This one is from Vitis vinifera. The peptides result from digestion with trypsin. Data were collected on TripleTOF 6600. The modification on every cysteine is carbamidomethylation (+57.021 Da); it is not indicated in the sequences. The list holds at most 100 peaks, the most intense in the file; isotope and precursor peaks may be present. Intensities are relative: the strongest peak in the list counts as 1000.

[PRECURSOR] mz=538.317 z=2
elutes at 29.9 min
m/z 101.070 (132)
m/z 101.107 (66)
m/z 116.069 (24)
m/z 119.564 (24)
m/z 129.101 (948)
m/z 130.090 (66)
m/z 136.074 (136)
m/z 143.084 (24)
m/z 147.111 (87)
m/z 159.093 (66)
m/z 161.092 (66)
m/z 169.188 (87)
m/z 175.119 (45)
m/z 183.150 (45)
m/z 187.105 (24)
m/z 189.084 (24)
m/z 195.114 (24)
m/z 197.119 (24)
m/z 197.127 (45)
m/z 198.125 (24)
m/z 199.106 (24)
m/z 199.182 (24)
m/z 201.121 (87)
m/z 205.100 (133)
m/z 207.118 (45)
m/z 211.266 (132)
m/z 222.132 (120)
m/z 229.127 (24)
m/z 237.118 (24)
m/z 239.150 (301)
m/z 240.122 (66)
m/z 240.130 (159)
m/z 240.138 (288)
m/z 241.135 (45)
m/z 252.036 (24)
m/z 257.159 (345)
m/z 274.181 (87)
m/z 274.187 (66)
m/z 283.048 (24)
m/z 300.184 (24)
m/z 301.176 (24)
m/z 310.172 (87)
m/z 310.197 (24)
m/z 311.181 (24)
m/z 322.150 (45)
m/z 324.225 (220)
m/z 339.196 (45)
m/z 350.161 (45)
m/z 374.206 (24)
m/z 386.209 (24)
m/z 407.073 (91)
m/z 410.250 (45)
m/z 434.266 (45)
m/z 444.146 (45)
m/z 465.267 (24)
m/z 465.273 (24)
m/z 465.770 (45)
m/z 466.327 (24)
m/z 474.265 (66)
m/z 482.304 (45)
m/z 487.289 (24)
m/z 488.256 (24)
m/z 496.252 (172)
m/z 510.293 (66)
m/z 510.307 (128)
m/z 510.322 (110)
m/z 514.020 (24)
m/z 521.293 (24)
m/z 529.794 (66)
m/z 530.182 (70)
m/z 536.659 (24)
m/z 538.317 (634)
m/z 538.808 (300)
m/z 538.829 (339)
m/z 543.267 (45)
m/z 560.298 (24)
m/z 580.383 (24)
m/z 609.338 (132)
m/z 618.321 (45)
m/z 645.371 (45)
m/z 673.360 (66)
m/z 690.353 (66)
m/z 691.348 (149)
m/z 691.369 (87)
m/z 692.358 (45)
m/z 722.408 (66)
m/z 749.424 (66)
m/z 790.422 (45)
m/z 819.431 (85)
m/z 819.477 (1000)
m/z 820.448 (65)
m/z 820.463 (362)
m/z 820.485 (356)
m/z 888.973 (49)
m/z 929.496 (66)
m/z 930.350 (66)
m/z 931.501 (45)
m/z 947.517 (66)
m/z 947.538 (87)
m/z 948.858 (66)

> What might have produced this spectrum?
KQPLIWYK, almost certain, 99%

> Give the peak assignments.
- immonium Q, 101.070
- a1, 101.107
- y1-H2O, 129.101
- y1-NH3, 130.090
- immonium Y, 136.074
- y1, 147.111
- immonium W, 159.093
- b2-H2O, 239.150
- b2-NH3, 240.138
- b2, 257.159
- y2, 310.172
- PLI internal, 324.225
- QPL internal, 339.196
- y6^2+, 410.250
- b7^2+, 465.267
- y7-NH3^2+, 465.770
- y7^2+, 474.265
- y3, 496.252
- PLIW internal, 510.307
- precursor-NH3^2+, 529.794
- precursor^2+, 538.317
- b5, 580.383
- y4, 609.338
- PLIWY internal, 673.360
- y5, 722.408
- b6-NH3, 749.424
- y6, 819.477
- y6 isotope, 820.485
- b7, 929.496
- y7, 947.538

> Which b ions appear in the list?
b2, b5 and b7.

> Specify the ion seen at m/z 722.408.
m/z 722.408 represents y5, namely the last 5 residues (LIWYK), charge 1+.

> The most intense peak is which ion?
m/z 819.477 is labelled y6, which refers to the last 6 residues (PLIWYK), charge 1+.

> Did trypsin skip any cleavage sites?
The chain stayed uncut after K1, which makes 1.